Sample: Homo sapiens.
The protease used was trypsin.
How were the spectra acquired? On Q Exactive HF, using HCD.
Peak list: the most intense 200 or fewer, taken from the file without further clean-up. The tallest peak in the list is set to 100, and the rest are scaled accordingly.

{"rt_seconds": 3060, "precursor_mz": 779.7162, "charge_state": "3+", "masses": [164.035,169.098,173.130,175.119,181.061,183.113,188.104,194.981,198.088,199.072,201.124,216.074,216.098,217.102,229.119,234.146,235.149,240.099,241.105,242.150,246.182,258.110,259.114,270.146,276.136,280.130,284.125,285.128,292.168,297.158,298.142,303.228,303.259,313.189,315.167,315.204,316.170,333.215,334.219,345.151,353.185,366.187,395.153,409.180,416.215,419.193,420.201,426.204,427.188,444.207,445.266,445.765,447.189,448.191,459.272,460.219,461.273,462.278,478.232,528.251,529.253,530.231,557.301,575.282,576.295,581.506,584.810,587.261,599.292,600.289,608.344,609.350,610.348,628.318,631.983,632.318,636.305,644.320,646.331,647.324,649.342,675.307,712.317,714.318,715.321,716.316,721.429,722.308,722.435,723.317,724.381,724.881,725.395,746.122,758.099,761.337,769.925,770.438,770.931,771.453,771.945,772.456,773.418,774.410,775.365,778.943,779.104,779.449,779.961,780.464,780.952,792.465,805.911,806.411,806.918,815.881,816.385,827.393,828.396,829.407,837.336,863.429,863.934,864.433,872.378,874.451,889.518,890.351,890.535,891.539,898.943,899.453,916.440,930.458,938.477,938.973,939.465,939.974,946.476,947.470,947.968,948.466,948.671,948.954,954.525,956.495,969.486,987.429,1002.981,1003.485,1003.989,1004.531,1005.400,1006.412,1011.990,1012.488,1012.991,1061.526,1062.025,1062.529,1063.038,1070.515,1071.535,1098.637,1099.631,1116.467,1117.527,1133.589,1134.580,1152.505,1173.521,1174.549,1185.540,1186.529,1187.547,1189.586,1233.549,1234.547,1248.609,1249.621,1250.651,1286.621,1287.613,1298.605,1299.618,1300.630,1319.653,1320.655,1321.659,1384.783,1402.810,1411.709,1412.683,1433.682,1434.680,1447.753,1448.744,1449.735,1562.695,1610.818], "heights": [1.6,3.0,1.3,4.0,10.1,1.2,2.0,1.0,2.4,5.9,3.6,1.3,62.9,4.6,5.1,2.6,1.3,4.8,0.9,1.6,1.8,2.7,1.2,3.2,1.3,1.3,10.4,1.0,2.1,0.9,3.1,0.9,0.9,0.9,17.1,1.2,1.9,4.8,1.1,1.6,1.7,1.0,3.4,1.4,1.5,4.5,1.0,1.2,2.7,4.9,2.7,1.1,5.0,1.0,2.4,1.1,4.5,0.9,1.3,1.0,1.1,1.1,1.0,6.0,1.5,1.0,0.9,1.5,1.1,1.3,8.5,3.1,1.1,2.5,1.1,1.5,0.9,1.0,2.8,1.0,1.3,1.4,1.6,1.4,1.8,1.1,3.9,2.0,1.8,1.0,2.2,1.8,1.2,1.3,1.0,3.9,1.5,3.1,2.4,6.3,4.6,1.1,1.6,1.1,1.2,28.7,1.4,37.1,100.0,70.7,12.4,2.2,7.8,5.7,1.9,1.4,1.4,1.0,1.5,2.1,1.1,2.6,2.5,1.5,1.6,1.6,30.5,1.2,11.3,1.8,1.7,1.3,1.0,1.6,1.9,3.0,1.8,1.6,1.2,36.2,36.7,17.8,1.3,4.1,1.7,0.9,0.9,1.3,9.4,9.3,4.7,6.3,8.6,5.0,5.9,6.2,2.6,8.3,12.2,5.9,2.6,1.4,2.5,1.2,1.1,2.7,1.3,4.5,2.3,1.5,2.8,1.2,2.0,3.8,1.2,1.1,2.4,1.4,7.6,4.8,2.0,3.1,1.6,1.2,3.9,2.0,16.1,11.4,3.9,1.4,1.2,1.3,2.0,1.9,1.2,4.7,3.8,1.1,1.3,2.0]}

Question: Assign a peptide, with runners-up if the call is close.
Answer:
  SQVEPADYKADEDPALFQSVK: confident

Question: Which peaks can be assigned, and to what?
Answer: b2 (216.098); y17++ isotope (947.968); y17++ (947.470); y8 (889.518); y17++ 2nd isotope (948.466); b3 (315.167); y12 (1319.653); y19++ isotope (1062.025); y12 isotope (1320.655); int PAD (284.125); b18++ (1002.981); b18++ isotope (1003.485); y5 (608.344); y19++ (1061.526); y14++ (805.911); y11 (1248.609); y18++ isotope (1012.488); int PADYK (575.282); y18++ (1011.990); y19++ 2nd isotope (1062.529); b2-NH3 (199.072); y14++ isotope (806.411); int VE (229.119); int PADY (447.189); b4 (444.207); y11 isotope (1249.621); y3 (333.215); y13 (1447.753); b18++ 2nd isotope (1003.989); b2 isotope (217.102); y10 (1133.589); y4 (461.273); y12 2nd isotope (1321.659); y6 (721.429); b11-H2O (1186.529); int VE-CO (201.124); b3-NH3 (298.142); y5 isotope (609.350); int PA (169.098); b4-NH3 (427.188); y8++ (445.266); y15++ (863.429); y19++ 3rd isotope (1063.038); y18++ 2nd isotope (1012.991); y15++ isotope (863.934); b2-H2O (198.088); y7 (792.465); y13++ (724.381); int YK (292.168); a2 (188.104); y14 (1610.818); y14++ 2nd isotope (806.918); b3 isotope (316.170); y13++ isotope (724.881); y2 (246.182); y6 isotope (722.435); y16++ (898.943); b8-H2O (872.378); y15++ 2nd isotope (864.433); a4 (416.215); int FQ (276.136); int ADYK (478.232); b4-H2O (426.204); y3-H2O (315.204); y8++ isotope (445.765); y5 2nd isotope (610.348); y3 isotope (334.219); int PADY isotope (448.191); int PAD isotope (285.128); b3-H2O (297.158); y4 isotope (462.278)

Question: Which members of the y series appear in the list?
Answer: y2, y3, y4, y5, y6, y7, y8, y10, y11, y12, y13, y14, y15, y16, y17, y18 and y19.

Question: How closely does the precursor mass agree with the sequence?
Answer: The mass error is +4.1 ppm, as the calculated m/z is 779.7130.

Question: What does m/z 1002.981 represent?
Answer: Peak m/z 1002.981 -> b18++: the first 18 residues (SQVEPADYKADEDPALFQ), charge 2+.

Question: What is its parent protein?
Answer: Phosphatidylinositol transfer protein beta isoform (PITPNB, P48739), residues 147 to 167.